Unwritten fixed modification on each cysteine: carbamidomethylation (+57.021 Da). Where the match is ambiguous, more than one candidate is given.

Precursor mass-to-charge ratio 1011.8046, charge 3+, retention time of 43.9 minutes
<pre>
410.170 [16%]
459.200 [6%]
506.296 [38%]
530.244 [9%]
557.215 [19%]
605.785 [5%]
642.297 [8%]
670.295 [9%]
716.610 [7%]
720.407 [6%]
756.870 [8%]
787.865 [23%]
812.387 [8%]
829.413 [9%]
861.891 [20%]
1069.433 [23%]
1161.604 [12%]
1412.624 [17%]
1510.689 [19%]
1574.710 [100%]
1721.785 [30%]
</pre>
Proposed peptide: FDFM(+15.99)ISELEAIFPDGM(+15.99)VDHSVDPVYK
Match probability: 0.60
Alternative assignments: none of these, 0.40
Measured neutral mass: 3032.392 Da
Ion assignments:
mz,ion
1574.710,y14
506.296,y4
1721.785,y15
787.865,y14²⁺
557.215,b4
410.170,b3
670.295,b5
642.297,a5

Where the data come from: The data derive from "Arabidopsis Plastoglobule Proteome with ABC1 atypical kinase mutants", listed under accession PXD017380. Origin (species): Arabidopsis thaliana. Sample details: strain: Col-0; time: 2.5 weeks growth; medium: soil, 16 hour photoperiod. The peptides result from digestion with trypsin. Instrument used: Q Exactive.